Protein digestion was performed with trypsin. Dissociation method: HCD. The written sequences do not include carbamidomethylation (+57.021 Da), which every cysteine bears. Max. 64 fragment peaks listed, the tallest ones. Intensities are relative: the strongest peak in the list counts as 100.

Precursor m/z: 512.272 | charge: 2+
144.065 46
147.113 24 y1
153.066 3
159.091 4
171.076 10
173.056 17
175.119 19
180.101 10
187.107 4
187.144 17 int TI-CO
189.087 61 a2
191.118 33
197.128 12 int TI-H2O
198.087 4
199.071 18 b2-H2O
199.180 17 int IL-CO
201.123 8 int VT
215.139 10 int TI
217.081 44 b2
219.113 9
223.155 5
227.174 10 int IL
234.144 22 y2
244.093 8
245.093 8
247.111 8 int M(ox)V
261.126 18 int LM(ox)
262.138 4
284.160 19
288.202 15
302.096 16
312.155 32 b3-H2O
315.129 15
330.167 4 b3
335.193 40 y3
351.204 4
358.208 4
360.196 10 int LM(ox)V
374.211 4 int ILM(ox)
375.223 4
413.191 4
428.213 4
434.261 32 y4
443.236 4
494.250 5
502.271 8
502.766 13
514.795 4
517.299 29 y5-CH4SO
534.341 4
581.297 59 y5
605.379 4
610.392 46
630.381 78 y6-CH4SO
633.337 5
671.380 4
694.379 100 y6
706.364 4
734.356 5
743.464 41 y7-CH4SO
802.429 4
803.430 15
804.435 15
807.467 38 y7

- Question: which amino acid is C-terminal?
  Lysine (K).

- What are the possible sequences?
  DTILM(ox)VTSK (prob. 99%)